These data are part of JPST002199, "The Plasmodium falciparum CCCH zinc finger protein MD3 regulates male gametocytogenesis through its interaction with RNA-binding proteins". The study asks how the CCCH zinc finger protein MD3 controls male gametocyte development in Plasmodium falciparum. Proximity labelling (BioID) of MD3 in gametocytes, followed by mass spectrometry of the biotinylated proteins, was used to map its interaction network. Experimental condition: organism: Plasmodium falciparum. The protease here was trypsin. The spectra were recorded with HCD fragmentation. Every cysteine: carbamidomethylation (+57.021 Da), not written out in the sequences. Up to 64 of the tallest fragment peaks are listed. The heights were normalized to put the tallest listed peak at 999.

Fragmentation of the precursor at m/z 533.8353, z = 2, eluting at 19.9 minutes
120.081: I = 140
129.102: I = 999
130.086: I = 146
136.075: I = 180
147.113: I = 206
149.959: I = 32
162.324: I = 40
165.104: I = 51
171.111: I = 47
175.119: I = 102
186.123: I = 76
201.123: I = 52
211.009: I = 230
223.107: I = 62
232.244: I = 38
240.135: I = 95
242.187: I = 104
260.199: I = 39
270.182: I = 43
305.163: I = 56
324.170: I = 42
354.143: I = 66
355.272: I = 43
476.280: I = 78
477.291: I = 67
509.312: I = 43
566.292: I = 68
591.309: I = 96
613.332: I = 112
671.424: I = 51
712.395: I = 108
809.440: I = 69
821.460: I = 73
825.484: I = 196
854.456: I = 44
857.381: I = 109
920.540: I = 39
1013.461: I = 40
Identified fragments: 129.102 = y1-H2O, 147.113 = y1, 825.484 = y7, 130.086 = y1-NH3, 613.332 = y5, 712.395 = y6, 242.187 = b2, 477.291 = y8(2+), 354.143 = SHE internal, 355.272 = b3, 920.540 = b8, 260.199 = y2
Best match: LKLVSHELK, 99%
Molecular formula: C49H87N13O13
Intensity explained: 52%
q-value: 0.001
Neutral mass: 1065.656 Da